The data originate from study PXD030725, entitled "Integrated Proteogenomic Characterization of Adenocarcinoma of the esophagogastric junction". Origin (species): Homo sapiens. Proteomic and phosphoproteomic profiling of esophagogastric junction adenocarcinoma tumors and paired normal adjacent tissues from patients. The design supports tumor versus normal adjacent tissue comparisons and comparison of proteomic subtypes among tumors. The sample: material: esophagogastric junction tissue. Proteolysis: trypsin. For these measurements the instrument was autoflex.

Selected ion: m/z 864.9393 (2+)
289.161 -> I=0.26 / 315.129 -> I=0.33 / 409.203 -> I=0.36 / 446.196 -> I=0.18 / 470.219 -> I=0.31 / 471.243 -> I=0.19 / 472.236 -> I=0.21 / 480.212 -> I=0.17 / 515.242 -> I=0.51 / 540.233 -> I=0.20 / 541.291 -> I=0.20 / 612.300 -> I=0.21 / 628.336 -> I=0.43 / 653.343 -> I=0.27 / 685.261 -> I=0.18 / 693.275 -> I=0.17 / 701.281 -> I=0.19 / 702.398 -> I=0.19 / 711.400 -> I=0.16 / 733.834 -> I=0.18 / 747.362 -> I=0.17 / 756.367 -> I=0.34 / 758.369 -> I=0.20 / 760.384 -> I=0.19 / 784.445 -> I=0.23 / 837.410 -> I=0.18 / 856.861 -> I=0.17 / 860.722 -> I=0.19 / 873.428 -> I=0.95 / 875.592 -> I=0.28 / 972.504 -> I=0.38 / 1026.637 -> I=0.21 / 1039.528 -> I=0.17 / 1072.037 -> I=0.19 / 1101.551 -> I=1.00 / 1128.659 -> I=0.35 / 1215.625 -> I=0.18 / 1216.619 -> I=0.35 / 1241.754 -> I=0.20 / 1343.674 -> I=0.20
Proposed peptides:
1. SIGQEIEVSLYTFDK - strong
Mods: none | Theoretical neutral mass: 1727.8618 Da | Precursor mass error: +1.3 ppm | Intensity explained: 44% | Cleavages seen: 6 of 14 | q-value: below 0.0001 | Neutral mass: 1727.864 Da | Cleavage: one end was not made by the enzyme
Matched peaks:
mz,ion
315.129,GQE internal
409.203,y3+
471.243,EIEV internal
515.242,b5+
628.336,b6+
756.367,y13-NH3++
873.428,y7+
972.504,y8+
1039.528,b10-NH3+
1101.551,y9+
1343.674,y11+